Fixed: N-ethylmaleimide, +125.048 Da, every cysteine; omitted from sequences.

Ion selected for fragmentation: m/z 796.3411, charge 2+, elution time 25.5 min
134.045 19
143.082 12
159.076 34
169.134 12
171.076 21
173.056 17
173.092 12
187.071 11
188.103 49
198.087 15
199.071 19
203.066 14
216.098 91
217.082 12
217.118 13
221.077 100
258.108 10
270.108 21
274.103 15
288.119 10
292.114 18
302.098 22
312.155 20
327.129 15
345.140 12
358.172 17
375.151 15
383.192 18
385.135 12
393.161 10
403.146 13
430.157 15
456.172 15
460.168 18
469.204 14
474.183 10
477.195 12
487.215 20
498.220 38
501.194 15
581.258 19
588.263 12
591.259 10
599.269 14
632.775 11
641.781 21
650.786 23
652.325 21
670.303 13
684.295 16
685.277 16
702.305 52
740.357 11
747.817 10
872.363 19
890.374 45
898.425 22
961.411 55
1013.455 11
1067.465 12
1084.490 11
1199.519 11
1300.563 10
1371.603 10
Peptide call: NTEDK[GG]PVDADTASD
How sure: 0.99
Modifications: a diglycine remnant of ubiquitin on K5 | Monoisotopic mass: 1590.6645 Da | Error: +2.0 ppm | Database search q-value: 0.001 | Protein: 32 kDa GBP (lec-2, Q20684) | Species: Caenorhabditis elegans | Observed mass: 1590.668 Da | Order not fixed by the main ion series: N1-T2, P6-V7
Peak assignments:
mz,ion
134.045,y1
159.076,AS internal
173.092,TA internal
187.071,DA internal
188.103,a2
198.087,b2-18
199.071,b2-17
203.066,y2-18
216.098,b2
217.082,DT internal
221.077,y2
270.108,ADT-18 internal
274.103,y3-18
288.119,ADT internal
292.114,y3
302.098,DAD internal
312.155,PVD internal
327.129,b3-18
345.140,b3
358.172,DK[GG] internal
375.151,y4-18
383.192,PVDA internal
393.161,y4
403.146,DADT internal
460.168,b4
469.204,EDK[GG]-18 internal
487.215,EDK[GG] internal
498.220,b8-18^2
588.263,TEDK[GG] internal
591.259,b10-18^2
599.269,PVDADT internal
641.781,b11-18^2
650.786,b11^2
684.295,b5-18
685.277,b5-17
702.305,b5
872.363,y9-18
890.374,y9
898.425,b7
1013.455,b8
1067.465,b9-17
1084.490,b9
1199.519,b10
1300.563,b11
1371.603,b12

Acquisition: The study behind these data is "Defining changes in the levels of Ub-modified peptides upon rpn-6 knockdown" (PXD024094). Sample from Caenorhabditis elegans. The sample: material: whole worms; genotype: wild type; time: day 5 of adulthood; extract: diGly (K-ε-GG) peptide enrichment; treatment: vector RNAi (control). Enzyme: trypsin. Fragmentation by HCD; spectra measured on Q Exactive HF.